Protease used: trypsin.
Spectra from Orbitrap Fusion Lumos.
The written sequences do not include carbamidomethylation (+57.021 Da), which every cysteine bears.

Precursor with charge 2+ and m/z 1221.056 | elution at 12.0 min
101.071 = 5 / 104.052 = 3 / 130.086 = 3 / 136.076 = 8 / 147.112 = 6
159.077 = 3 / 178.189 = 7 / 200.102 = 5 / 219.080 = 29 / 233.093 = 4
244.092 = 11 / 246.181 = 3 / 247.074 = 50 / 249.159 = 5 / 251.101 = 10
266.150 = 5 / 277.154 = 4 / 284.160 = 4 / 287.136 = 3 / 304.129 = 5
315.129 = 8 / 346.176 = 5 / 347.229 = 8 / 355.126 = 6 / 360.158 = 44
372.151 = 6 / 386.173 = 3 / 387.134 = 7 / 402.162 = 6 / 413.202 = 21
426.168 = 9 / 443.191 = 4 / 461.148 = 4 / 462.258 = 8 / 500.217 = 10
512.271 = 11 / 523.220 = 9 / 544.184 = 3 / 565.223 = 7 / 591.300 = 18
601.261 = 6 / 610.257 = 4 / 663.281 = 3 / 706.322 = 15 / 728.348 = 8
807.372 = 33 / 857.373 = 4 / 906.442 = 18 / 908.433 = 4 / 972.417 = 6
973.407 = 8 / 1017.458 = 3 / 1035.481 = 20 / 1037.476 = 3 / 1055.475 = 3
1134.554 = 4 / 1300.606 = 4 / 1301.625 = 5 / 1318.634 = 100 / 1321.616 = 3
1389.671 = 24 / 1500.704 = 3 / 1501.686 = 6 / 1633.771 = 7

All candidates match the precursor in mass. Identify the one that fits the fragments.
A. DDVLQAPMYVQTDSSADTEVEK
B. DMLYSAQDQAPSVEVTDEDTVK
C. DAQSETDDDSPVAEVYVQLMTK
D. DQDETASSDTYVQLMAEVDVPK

Which one? B, DMLYSAQDQAPSVEVTDEDTVK. Ion types: b and y; matched: 1 for A, 16 for B, 3 for C and 2 for D.

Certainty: 99%
Explained peaks:
  101.071 immonium Q
  104.052 immonium M
  130.086 y1-NH3
  136.076 immonium Y
  147.112 y1
  159.077 internal-SA
  200.102 internal-AQ
  219.080 a2
  233.093 internal-YS-H2O
  244.092 internal-QD
  246.181 y2
  247.074 b2
  249.159 internal-LY-CO
  251.101 internal-YS
  266.150 internal-PSV-H2O
  277.154 internal-LY
  284.160 internal-PSV
  287.136 internal-SAQ
  315.129 internal-AQD
  347.229 y3
  360.158 b3
  372.151 internal-QDQ
  402.162 internal-SAQD
  413.202 internal-PSVE
  443.191 internal-AQDQ
  461.148 internal-TDED
  462.258 y4
  512.271 internal-PSVEV
  523.220 b4
  591.300 y5
  610.257 b5
  663.281 b6-H2O
  706.322 y6
  807.372 y7
  906.442 y8
  1035.481 y9
  1134.554 y10
  1318.634 y12
  1389.671 y13
  1500.704 y14-NH3